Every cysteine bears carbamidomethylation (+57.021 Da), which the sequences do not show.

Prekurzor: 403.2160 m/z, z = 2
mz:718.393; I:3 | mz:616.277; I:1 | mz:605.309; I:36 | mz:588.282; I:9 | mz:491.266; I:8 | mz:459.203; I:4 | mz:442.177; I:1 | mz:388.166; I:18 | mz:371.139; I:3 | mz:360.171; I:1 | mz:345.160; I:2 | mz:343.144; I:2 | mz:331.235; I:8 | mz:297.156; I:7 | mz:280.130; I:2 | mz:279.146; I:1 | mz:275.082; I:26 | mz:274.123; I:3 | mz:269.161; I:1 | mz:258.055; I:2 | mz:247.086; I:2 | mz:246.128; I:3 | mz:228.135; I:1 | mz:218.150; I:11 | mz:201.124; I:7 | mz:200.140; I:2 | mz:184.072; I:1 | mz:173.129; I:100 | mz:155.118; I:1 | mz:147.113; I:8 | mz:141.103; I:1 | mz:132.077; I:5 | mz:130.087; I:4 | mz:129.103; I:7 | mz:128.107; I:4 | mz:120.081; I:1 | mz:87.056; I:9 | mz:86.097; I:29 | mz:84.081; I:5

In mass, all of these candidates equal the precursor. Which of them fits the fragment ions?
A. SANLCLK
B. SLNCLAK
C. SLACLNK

B

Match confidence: very high
Fragment annotation:
84.081: imm K-NH3
86.097: imm L/I
87.056: imm N
129.103: y1-H2O
130.087: y1-NH3
147.113: y1
173.129: a2
200.140: y2-H2O
201.124: b2
218.150: y2
228.135: int LN
246.128: int CL-CO
247.086: int NC-CO
274.123: int CL
275.082: int NC
297.156: b3-H2O
331.235: y3
345.160: int CLA
388.166: int LNC
459.203: int NCLA
491.266: y4
588.282: b5
605.309: y5
718.393: y6